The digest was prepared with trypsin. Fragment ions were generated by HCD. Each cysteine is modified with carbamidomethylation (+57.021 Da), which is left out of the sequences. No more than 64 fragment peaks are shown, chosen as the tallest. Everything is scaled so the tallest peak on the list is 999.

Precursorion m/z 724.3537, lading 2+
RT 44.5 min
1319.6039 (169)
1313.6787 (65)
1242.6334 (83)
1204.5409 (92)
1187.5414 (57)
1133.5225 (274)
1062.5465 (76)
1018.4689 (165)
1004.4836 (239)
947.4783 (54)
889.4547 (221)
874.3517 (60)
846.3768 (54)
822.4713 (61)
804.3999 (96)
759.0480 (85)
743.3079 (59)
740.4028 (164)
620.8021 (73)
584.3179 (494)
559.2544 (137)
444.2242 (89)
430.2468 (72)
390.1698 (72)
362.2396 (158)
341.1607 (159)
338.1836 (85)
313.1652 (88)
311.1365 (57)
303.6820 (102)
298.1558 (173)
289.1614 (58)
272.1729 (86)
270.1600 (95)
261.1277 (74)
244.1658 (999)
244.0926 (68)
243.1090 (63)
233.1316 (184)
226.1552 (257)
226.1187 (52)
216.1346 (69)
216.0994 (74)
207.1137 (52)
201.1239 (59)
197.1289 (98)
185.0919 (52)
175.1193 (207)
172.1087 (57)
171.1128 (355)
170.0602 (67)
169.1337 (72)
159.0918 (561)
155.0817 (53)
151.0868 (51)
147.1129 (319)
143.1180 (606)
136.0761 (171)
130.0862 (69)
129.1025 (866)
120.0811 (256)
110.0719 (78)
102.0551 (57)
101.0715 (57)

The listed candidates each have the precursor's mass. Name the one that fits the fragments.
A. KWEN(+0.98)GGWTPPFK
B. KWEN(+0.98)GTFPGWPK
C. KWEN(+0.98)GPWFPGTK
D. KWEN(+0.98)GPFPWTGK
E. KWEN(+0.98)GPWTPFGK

Choice B, KWEN(+0.98)GTFPGWPK.

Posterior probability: 99%
What each peak is:
102.0551 → imm. E
120.0811 → imm. F
129.1025 → y1-H2O
130.0862 → y1-NH3
147.1129 → y1
155.0817 → int(PG)
159.0918 → imm. W
226.1552 → y2-H2O
244.1658 → y2
298.1558 → b2-NH3
341.1607 → int(PGW)
430.2468 → y3
444.2242 → b3
559.2544 → b4
584.3179 → y5
846.3768 → b7-H2O
889.4547 → y8
1004.4836 → y9
1018.4689 → b9
1133.5225 → y10
1204.5409 → b10
1319.6039 → y11